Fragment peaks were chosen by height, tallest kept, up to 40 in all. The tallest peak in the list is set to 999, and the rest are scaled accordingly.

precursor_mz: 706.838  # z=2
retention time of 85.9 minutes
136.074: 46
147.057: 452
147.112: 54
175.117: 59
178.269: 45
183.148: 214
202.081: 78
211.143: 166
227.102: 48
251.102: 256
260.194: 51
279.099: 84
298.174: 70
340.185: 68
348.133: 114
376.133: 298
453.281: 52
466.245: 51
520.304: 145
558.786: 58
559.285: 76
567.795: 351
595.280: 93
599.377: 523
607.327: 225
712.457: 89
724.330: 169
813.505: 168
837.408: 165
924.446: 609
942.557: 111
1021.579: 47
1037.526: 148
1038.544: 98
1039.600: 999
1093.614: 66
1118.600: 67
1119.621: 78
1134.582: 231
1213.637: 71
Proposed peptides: {"DYPLSLEEYQR": "99%"}
Mods: none; Chemical formula: C63H93N15O22; Precursor neutral mass: 1411.661 Da; Order taken from the database: D1-Y2, Y9-Q10
Ion assignments: 136.074 (Y immonium) | 175.117 (y1) | 251.102 (a2) | 279.099 (b2) | 298.174 (internal PLS) | 466.245 (y3) | 558.786 (y9-H2O 2+) | 559.285 (y9-NH3 2+) | 567.795 (y9 2+) | 595.280 (y4) | 724.330 (y5) | 837.408 (y6) | 924.446 (y7) | 1037.526 (y8) | 1134.582 (y9)

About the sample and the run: Sample details: organism: Saccharomyces cerevisiae. Cleaved with trypsin. Note that fragmentation was by HCD.